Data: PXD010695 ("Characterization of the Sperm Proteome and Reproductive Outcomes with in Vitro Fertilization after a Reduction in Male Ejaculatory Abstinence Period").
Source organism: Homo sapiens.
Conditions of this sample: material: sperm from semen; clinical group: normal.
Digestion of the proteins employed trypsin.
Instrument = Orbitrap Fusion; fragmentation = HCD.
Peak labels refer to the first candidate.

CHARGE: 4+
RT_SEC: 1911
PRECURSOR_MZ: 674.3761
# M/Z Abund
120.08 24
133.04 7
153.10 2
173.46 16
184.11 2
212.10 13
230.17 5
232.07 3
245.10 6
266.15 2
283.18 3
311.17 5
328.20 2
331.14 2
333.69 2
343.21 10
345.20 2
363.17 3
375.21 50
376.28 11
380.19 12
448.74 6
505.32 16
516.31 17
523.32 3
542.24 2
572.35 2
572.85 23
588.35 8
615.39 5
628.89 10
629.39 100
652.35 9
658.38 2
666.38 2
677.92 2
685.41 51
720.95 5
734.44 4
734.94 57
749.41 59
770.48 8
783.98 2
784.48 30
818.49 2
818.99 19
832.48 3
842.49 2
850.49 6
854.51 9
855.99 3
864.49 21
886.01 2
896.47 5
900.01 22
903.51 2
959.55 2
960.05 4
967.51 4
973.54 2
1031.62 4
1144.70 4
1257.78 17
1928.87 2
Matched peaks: 629.39: b(7)^2, 749.41: y(4), 734.94: b(9)^2, 685.41: y(4)-CH4SO, 375.21: y(4)^2, 784.48: b(10)^2, 120.08: immonium F, 572.85: b(6)^2, 900.01: b(12)^2, 864.49: b(11)^2, 516.31: b(5)^2, 1257.78: b(7), 505.32: y(2), 212.10: int(PN), 376.28: y(1), 343.21: y(4)-CH4SO^2, 652.35: y(3), 588.35: y(3)-CH4SO, 133.04: immonium C(cam), 245.10: int(PM(ox)), 448.74: y(5)^2, 311.17: int(PNV), 230.17: tag ion, 896.47: y(5), 1144.70: b(6), 1031.62: b(5), 967.51: y(6), 232.07: int(C(cam)A), 832.48: y(5)-CH4SO, 855.99: b(11)-NH3^2, 542.24: int(PNVC(cam)A), 903.51: y(6)-CH4SO, 973.54: b(13)^2, 184.11: int(PN-CO), 345.20: b(1), 331.14: int(VC(cam)A), 677.92: b(8)^2
Possible identities:
1) (tmt)-DTIK(tmt)DLLPNVC(cam)AFPM(ox)EK(tmt) - 0.99
Modifications: a TMT 6/10/11-plex tag on the N-terminus, a TMT 6/10/11-plex tag on K4, carbamidomethylation on C11, oxidation on M15 and a TMT 6/10/11-plex tag on K17
Elemental formula: C112[13C]12H203N24[15N]3O34S2
Calculated monoisotopic mass: 2693.4741 Da
Intensity explained: 82%
Source protein: Kunitz-type protease inhibitor 3 (SPINT3, P49223)
Location: 26-42
Species: Homo sapiens
Measured neutral mass: 2693.475 Da
Residues the ladder does not order: T2-D5